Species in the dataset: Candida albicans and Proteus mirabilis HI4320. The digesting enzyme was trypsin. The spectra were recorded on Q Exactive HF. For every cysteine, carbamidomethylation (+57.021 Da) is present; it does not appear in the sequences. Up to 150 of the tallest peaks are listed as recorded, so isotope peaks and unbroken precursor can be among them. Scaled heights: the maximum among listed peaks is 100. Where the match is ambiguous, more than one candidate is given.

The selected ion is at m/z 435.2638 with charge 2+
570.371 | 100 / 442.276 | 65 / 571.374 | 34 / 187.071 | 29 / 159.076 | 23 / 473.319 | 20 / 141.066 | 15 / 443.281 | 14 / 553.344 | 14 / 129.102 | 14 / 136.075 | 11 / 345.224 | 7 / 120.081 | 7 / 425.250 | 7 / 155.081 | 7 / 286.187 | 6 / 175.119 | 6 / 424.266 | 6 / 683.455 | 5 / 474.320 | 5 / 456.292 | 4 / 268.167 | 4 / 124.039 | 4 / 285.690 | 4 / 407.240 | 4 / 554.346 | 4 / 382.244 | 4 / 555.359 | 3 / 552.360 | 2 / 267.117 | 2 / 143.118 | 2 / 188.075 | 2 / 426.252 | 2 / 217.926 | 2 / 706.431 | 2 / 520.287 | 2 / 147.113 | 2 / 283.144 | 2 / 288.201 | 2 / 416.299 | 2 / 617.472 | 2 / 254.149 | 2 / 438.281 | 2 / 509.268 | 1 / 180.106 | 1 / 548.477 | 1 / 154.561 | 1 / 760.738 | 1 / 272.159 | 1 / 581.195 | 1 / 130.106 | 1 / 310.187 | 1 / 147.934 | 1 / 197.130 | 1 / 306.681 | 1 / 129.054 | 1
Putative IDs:
1) GEIPGLRK: confident
PTMs: none
Formula: C38H68N12O11
Calculated monoisotopic mass: 868.5131 Da
Source protein: Small ribosomal subunit protein uS14 (rpsN, B4F1J7)
Location: 91-98
Taxon: Proteus mirabilis
Order taken from the database: G1-E2, L6-R7
Assignments: 147.113 y1, 416.299 y3, 473.319 y4, 570.371 y5, 285.690 y5(2+), 683.455 y6, 187.071 b2, 129.102 y1-18, 286.187 y2-17, 456.292 y4-17, 553.344 y5-17, 159.076 a2, 272.159 a3, 155.081 int. PG, 268.167 int. IPG, 424.266 int. PGLR, 130.106 y1-18 M+1, 188.075 b2 M+1, 474.320 y4 M+1, 554.346 y5-17 M+1, 571.374 y5 M+1